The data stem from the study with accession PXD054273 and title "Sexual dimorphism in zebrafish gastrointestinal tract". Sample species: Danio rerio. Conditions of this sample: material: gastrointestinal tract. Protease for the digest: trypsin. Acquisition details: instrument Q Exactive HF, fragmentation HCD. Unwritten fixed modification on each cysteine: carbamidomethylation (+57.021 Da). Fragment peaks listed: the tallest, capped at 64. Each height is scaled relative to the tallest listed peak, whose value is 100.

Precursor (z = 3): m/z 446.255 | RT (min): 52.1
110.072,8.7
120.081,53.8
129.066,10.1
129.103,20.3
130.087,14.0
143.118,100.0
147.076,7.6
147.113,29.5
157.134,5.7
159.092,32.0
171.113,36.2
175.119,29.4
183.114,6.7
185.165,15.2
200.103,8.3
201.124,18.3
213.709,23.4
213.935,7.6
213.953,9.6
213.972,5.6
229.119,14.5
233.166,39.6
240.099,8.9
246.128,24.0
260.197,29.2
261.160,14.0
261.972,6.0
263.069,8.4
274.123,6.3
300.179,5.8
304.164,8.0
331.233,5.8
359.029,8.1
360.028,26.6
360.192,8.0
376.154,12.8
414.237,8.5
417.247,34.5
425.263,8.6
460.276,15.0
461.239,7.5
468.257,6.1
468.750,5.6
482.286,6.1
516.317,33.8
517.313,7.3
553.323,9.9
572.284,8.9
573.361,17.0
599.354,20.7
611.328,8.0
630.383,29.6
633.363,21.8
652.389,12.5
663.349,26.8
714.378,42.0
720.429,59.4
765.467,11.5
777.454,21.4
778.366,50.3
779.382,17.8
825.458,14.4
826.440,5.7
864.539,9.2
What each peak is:
175.119	y1 +R
425.263	y3 +LH
553.323	y4 +Q
652.389	y5 +V
765.467	y6 +L
864.539	y7 +V
274.123	b2 +CI
572.284	b5 +AQV
246.128	a2
110.072	immonium H
Best match: CIAQVLVQLHR 90%
Modifications: only the fixed ones
Calculated monoisotopic mass: 1335.7445 Da
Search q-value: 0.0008
Protein: Gamma-soluble NSF attachment protein (napga, F1RC32)
Taxon: Danio rerio
Measured neutral mass: 1335.743 Da